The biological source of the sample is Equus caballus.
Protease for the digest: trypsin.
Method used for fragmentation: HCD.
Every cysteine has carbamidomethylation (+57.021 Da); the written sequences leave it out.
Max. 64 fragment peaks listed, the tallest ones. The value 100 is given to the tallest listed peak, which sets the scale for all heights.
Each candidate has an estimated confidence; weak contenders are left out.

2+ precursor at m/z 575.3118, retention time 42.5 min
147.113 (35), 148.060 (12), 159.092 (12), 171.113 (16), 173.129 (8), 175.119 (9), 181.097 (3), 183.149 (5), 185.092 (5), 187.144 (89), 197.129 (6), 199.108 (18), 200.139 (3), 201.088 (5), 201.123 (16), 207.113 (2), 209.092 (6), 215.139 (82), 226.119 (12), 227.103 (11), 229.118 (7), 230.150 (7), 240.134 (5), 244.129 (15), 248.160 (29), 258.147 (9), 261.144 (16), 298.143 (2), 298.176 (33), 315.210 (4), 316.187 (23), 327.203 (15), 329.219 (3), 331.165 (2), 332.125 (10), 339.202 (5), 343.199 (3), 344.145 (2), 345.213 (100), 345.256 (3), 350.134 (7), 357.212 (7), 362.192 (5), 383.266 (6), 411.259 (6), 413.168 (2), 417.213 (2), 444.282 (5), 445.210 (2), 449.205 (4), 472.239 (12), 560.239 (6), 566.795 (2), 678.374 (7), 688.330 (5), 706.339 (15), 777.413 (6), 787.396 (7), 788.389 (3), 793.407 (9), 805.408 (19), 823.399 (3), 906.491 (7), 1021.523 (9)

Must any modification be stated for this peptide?
No.

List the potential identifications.
KDIDSFVPTK
Confidence in the match: almost certain, 99%

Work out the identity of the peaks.
147.113: y1 | 171.113: internal PT-CO | 181.097: internal PT-H2O | 197.129: internal VP | 199.108: internal PT | 201.123: internal DI-CO | 226.119: b2-H2O | 227.103: b2-NH3 | 229.118: internal DI | 230.150: y2-H2O | 244.129: b2 | 248.160: y2 | 298.176: internal VPT | 327.203: y3-H2O | 329.219: a3 | 332.125: internal DSF-H2O | 339.202: b3-H2O | 344.145: internal DID | 345.213: y3 | 350.134: internal DSF | 357.212: b3 | 444.282: y4 | 449.205: internal DSFV | 472.239: b4 | 566.795: p-NH3^2 | 688.330: b6-H2O | 706.339: b6 | 777.413: a7 | 787.396: b7-H2O | 793.407: y7 | 805.408: b7 | 906.491: y8 | 1021.523: y9

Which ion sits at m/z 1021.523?
The peak at m/z 1021.523 is assigned to y9, which represents the last 9 residues (DIDSFVPTK), charge 1+.

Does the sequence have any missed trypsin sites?
1 missed: after K1.

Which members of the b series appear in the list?
b2, b3, b4, b6 and b7.

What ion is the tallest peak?
The ion at m/z 345.213 is y3, corresponding to the last 3 residues (PTK), charge 1+.